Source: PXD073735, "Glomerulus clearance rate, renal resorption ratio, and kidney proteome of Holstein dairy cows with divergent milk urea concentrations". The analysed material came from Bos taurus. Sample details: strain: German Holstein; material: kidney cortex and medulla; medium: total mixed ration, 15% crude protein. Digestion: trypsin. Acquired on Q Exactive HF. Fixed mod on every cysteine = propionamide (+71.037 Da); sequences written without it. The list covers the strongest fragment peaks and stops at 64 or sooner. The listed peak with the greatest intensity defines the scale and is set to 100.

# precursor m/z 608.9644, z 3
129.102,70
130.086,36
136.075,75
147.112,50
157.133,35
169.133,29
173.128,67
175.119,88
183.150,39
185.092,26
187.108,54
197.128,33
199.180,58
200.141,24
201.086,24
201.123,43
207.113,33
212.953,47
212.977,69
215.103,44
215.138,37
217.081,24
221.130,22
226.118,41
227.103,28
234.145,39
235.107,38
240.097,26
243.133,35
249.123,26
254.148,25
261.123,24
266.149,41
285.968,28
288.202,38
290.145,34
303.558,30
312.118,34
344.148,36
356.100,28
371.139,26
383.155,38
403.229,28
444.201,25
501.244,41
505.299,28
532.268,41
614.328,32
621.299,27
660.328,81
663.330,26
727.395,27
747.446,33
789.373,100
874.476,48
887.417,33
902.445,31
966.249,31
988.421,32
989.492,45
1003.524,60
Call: QMQLSFTSLEQELDR
Posterior probability: 99%
Mods: none
Monoisotopic mass: 1823.8724 Da
Taxon: Bos taurus
Order not shown by the fragments: Q1-L4, S5-T7
Ion assignments:
- 175.119: y1
- 290.145: y2
- 371.139: b3-NH3
- 403.229: y3
- 501.244: b4
- 532.268: y4
- 660.328: y5
- 789.373: y6
- 902.445: y7
- 989.492: y8